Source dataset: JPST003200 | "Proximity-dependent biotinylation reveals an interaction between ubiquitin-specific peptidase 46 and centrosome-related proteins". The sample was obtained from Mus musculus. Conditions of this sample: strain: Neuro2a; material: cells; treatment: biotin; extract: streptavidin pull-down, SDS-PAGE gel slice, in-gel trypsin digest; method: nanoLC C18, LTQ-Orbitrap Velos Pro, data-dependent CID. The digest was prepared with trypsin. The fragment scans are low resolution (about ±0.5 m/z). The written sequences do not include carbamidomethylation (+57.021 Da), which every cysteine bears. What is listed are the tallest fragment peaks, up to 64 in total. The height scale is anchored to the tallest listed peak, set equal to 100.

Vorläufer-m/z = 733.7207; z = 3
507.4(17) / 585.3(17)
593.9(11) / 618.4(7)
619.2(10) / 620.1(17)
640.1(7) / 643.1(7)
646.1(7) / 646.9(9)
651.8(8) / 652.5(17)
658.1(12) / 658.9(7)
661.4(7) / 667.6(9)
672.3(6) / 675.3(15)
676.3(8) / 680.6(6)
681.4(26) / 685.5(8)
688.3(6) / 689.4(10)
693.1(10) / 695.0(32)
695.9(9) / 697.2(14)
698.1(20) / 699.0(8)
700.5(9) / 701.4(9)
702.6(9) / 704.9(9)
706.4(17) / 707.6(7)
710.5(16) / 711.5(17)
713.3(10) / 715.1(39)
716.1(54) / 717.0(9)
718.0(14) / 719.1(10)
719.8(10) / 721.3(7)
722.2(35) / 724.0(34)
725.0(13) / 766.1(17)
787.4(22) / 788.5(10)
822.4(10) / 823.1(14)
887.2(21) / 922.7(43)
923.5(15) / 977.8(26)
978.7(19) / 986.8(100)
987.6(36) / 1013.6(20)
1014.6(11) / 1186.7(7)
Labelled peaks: none made
Proposed sequence: unassigned
Neutral mass: 2198.140 Da